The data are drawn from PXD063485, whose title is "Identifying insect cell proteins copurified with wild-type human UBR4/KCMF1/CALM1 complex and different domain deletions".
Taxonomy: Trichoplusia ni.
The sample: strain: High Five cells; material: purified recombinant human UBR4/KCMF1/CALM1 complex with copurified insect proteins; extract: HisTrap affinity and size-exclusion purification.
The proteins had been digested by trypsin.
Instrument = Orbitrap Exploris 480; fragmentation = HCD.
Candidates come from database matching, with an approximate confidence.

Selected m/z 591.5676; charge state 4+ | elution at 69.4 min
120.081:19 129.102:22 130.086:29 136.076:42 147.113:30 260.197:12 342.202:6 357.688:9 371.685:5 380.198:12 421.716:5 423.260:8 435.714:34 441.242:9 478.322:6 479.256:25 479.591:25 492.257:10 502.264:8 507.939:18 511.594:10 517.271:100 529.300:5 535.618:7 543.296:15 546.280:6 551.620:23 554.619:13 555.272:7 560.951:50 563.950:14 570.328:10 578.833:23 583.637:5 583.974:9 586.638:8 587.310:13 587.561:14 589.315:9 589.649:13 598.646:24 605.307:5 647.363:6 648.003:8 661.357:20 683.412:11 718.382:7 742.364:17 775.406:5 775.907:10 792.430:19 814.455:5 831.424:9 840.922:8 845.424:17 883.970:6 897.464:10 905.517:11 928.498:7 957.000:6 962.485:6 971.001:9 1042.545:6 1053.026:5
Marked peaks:
120.08  F immonium
129.10  y1-H2O
130.09  y1-NH3
136.08  Y immonium
147.11  y1
260.20  y2
342.20  b5(2+)
423.26  y3
441.24  b11(3+)
479.26  b12(3+)
479.59  b12(3+) 13C
492.26  y16(4+)
502.26  int. PAYAV
517.27  b13(3+)
543.30  b9(2+)
560.95  b14(3+)
570.33  y4
587.31  precursor-NH3(4+)
587.56  precursor-NH3(4+) 13C
598.65  b15(3+)
661.36  b11(2+)
683.41  y5
718.38  b12(2+)
775.41  b13(2+)
814.46  y6
840.92  b14(2+)
897.46  b15(2+)
928.50  y7
962.49  b16-NH3(2+)
971.00  b16(2+)
1042.55  y8
Best hit: LQRERPAYAVHNNMLFYIK - near certain, 99%
Theoretical neutral mass: 2362.2368 Da | Precursor error: +1.9 ppm | Explained intensity: 61% | Bonds covered: 11 of 18 | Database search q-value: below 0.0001 | Taxon: Trichoplusia ni | Neutral mass: 2362.241 Da